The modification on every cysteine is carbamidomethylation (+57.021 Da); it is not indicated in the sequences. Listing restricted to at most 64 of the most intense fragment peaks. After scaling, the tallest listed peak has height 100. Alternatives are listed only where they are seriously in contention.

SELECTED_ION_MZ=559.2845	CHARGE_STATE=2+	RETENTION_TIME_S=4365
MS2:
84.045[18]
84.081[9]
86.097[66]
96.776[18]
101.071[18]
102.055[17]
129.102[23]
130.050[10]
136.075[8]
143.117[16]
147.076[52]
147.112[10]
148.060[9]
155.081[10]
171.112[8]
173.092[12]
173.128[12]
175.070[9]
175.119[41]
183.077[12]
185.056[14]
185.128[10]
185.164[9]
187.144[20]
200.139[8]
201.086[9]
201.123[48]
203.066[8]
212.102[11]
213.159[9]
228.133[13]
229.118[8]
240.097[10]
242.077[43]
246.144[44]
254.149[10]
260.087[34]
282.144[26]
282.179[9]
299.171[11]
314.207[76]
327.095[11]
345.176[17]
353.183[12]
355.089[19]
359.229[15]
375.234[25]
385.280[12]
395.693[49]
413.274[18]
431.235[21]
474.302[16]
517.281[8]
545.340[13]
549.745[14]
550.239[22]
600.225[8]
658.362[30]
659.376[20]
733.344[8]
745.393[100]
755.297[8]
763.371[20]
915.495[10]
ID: DSGLSVQANAR
Probability: 0.99
Alternatives: none
Modified residues: none; Error: +1.9 ppm; Explained intensity: 34%
Peak annotations:
175.119,y1
431.235,y4
658.362,y6
745.393,y7
915.495,y9
203.066,b2
260.087,b3
185.056,b2-H2O
242.077,b3-H2O
175.070,a2
299.171,internal VQA
345.176,internal SGLS
84.045,immonium Q-NH3
86.097,immonium L/I
101.071,immonium Q

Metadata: The sample: organism: Synechococcus; treatment: cyanophage infection. Proteins were subjected to digestion with trypsin. MS/MS on Q Exactive, fragmentation by HCD.